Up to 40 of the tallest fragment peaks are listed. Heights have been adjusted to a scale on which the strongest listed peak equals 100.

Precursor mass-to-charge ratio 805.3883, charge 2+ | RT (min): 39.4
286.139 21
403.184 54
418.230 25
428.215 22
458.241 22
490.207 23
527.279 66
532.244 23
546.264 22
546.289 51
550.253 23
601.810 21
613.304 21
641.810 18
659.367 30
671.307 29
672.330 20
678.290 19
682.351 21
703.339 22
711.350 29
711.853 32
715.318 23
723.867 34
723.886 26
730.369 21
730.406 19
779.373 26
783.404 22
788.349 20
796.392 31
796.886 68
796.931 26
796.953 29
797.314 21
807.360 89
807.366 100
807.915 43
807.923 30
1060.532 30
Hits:
- STVDFSNEALQAAEK	99%
Molecular formula: C68H108N18O27
Calculated mass: 1608.7631 Da
Precursor mass error: -0.7 ppm
Matched intensity: 34%
Backbone bonds with an ion: 7 of 14
Protein's organism: Phocaeicola dorei
Precursor neutral mass: 1608.762 Da
Order taken from the database: S1-T2, V3-D4, S6-E8, A12-K15
Fragment annotation:
403.184: b4
418.230: y4
428.215: internal-NEAL
532.244: b5-18
546.289: y5
550.253: b5
659.367: y6
711.350: y13(2+)
711.853: y13(2+) iso1
730.406: y7
796.392: precursor-18(2+)
796.886: precursor-17(2+)
1060.532: y10

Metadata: Origin (species): Phocaeicola dorei CL02T00C15. Recorded for this sample: strain: CL02T00C15; medium: SAB+ broth. Digestion: trypsin. Acquisition instrument: timsTOF Pro.